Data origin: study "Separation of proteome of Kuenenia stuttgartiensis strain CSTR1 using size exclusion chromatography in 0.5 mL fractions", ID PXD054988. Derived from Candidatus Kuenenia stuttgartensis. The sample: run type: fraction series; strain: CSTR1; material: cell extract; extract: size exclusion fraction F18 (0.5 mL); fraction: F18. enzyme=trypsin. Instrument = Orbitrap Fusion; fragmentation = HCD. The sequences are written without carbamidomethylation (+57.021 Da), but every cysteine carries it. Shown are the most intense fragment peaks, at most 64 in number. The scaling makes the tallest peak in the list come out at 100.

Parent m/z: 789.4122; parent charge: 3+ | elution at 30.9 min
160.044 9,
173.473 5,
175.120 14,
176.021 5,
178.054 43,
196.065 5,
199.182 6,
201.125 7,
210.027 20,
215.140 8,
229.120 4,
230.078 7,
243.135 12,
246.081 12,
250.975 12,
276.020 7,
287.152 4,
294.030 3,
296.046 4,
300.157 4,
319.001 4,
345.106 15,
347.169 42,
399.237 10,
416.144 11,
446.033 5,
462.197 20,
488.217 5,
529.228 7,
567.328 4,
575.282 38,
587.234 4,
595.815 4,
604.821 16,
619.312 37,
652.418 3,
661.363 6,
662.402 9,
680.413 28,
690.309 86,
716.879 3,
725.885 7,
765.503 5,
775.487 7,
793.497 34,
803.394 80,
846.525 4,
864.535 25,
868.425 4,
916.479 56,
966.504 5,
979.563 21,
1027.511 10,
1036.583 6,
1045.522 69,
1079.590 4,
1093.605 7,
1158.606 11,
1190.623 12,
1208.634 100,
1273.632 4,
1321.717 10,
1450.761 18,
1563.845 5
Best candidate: EIRPALLADGGDIELIDIDGDR (99%)
PTMs: none | Elemental formula: C101H168N28O37 | Theoretical neutral mass: 2365.2125 Da | Backbone bonds with an ion: 18 of 21 | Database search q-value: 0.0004 | Protein: Nitrogen fixation protein NifU (nifU, Q1Q2D7) | Organism: Kuenenia stuttgartiensis | Observed mass: 2365.215 Da
Fragment ions:
| m/z | ion |
|---|---|
| 175.12 | y(1) |
| 201.13 | internal DI-CO |
| 215.14 | a(2) |
| 229.12 | internal DI |
| 230.08 | internal DGG |
| 243.14 | b(2) |
| 300.16 | internal LAD |
| 345.11 | internal DGGD |
| 347.17 | y(3) |
| 399.24 | b(3) |
| 462.20 | y(4) |
| 567.33 | b(5) |
| 575.28 | y(5) |
| 595.82 | b(12)-H2O^2 |
| 604.82 | b(12)^2 |
| 652.42 | a(6) |
| 661.36 | b(13)^2 |
| 662.40 | b(6)-H2O |
| 680.41 | b(6) |
| 690.31 | y(6) |
| 716.88 | b(14)-H2O^2 |
| 725.89 | b(14)^2 |
| 765.50 | a(7) |
| 775.49 | b(7)-H2O |
| 793.50 | b(7) |
| 803.39 | y(7) |
| 846.53 | b(8)-H2O |
| 864.54 | b(8) |
| 916.48 | y(8) |
| 979.56 | b(9) |
| 1027.51 | y(9)-H2O |
| 1036.58 | b(10) |
| 1045.52 | y(9) |
| 1093.61 | b(11) |
| 1158.61 | y(10) |
| 1190.62 | b(12)-H2O |
| 1208.63 | b(12) |
| 1273.63 | y(11) |
| 1321.72 | b(13) |
| 1450.76 | b(14) |
| 1563.85 | b(15) |